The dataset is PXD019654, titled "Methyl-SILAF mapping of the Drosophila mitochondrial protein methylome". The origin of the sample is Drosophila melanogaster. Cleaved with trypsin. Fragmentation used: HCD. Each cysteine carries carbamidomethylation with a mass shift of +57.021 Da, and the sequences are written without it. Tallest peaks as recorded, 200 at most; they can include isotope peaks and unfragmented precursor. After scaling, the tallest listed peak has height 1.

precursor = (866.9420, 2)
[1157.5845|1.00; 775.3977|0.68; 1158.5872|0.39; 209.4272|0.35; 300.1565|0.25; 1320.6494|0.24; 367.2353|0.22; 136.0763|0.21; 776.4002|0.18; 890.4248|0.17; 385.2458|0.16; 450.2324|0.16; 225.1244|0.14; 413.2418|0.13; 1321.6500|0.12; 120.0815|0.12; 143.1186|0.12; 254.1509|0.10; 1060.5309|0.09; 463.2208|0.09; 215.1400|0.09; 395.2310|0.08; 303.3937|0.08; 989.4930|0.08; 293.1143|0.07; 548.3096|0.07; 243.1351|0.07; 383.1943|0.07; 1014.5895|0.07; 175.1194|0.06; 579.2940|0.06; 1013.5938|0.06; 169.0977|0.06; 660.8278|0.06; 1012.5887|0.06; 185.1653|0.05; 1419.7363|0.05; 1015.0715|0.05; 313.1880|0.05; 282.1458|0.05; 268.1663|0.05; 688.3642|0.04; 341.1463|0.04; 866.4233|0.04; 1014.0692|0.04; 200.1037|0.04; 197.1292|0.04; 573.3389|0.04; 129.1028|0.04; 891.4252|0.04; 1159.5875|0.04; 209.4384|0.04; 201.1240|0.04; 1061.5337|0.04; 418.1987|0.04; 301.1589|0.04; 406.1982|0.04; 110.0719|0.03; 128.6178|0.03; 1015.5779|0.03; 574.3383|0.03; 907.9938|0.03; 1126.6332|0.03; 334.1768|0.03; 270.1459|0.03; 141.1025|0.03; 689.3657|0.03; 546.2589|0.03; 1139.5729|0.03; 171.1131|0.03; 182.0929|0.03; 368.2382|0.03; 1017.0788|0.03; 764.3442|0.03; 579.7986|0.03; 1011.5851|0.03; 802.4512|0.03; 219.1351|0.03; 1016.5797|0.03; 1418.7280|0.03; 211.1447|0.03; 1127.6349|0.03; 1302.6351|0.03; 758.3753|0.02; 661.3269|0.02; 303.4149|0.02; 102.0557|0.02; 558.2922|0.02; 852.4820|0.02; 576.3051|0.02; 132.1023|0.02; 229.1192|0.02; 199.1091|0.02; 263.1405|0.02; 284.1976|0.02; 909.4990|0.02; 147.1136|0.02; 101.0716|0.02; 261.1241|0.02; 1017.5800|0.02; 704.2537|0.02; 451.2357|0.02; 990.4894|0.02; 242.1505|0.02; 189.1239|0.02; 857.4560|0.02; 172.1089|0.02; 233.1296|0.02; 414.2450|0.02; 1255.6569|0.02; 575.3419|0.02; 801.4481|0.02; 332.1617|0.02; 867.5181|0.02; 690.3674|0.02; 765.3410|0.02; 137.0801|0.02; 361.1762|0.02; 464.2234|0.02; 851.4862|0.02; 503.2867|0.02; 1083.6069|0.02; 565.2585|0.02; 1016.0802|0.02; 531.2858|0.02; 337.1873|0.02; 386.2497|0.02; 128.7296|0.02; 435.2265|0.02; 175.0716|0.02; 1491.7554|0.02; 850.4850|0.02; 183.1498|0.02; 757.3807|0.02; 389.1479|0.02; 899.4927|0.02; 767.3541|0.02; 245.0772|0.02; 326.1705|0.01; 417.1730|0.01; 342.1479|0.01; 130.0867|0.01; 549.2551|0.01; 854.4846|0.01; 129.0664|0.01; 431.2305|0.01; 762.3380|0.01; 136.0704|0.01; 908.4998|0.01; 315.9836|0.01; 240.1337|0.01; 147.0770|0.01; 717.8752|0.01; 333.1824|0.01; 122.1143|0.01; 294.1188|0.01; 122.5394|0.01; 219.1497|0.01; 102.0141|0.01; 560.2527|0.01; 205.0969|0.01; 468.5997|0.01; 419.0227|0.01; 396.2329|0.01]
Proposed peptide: ELGIYPAVDPLDSTSR
Probability: 0.99
Also possible: none
PTMs: none | Formula: C76H121N19O27 | Cleavages seen: 11 of 15 | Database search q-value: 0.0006 | Neutral mass: 1731.869 Da
Peaks accounted for: 102.0557 a1 | 136.0763 immonium Y | 137.0801 immonium Y isotope | 141.1025 int. PA-CO | 143.1186 int. LG-CO | 169.0977 int. PA | 171.1131 int. LG | 175.1194 y1 | 183.1498 int. PL-CO | 201.1240 int. LD-CO | 211.1447 int. PL | 215.1400 a2 | 225.1244 b2-H2O | 229.1192 int. LD | 233.1296 int. YP-CO | 243.1351 b2 | 261.1241 int. YP | 268.1663 int. PAV | 282.1458 b3-H2O | 284.1976 int. LGI | 300.1565 b3 | 301.1589 b3 isotope | 326.1705 int. DPL | 332.1617 int. YPA | 334.1768 int. GIY | 383.1943 int. PAVD | 385.2458 a4 | 386.2497 a4 isotope | 395.2310 b4-H2O | 396.2329 b4-H2O isotope | 413.2418 b4 | 414.2450 b4 isotope | 431.2305 int. GIYP | 450.2324 y4 | 451.2357 y4 isotope | 548.3096 a5 | 558.2922 b5-H2O | 565.2585 y5 | 576.3051 b5 | 579.2940 y11++ | 579.7986 y11++ isotope | 660.8278 y12++ | 661.3269 y12++ isotope | 757.3807 y7-H2O | 758.3753 y7-NH3 | 775.3977 y7 | 776.4002 y7 isotope | 890.4248 y8 | 891.4252 y8 isotope | 989.4930 y9 | 990.4894 y9 isotope | 1060.5309 y10 | 1061.5337 y10 isotope | 1139.5729 y11-H2O | 1157.5845 y11 | 1158.5872 y11 isotope | 1159.5875 y11 2nd isotope | 1302.6351 y12-H2O | 1320.6494 y12 | 1321.6500 y12 isotope